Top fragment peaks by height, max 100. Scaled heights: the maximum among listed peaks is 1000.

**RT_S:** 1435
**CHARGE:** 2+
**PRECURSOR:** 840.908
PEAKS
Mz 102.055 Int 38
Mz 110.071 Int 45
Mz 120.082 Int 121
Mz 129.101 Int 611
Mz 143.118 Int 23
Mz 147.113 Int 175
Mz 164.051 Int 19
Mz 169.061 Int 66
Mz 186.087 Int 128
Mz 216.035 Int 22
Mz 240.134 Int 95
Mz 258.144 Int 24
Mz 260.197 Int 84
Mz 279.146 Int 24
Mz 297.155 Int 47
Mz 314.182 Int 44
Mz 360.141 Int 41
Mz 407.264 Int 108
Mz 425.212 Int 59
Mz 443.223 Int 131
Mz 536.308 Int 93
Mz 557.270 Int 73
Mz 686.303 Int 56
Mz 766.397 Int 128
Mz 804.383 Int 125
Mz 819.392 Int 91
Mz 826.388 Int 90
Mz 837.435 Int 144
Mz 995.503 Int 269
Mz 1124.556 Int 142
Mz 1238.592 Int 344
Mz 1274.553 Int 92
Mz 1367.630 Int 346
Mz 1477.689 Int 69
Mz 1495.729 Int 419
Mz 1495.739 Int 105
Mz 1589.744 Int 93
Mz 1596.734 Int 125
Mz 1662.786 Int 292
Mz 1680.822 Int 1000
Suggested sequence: GQKENESAATEEFIK, 99%
Molecular formula: C71H113N19O28
Calculated mass: 1679.8002 Da
Matched intensity: 65%
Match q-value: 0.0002
Neutral mass: 1679.801 Da
Order taken from the database: G1-Q2, S7-A8, T10-E11
Annotated peaks: 102.055: imm E, 120.082: imm F, 129.101: y1-H2O, 147.113: y1, 169.061: b2-NH3, 186.087: b2, 240.134: int(KE-H2O), 258.144: int(KE), 260.197: y2, 297.155: b3-NH3, 314.182: b3, 360.141: int(TEE), 407.264: y3, 425.212: b4-H2O, 443.223: b4, 536.308: y4, 557.270: b5, 686.303: b6, 766.397: y6, 837.435: y7, 995.503: y9, 1124.556: y10, 1238.592: y11, 1274.553: b12, 1367.630: y12, 1495.729: y13

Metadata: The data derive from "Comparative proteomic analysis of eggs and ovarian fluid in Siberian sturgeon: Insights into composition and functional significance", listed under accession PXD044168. Source species: Acipenser baerii. Comparative proteomic study of eggs and ovarian fluid collected from the same five hormonally stimulated Siberian sturgeon females in the spawning season. The aim was to characterise the protein composition of both materials and identify differentially abundant proteins and their functions. Protease for the digest: trypsin. Measurements were performed with Orbitrap Exploris 480 as the instrument.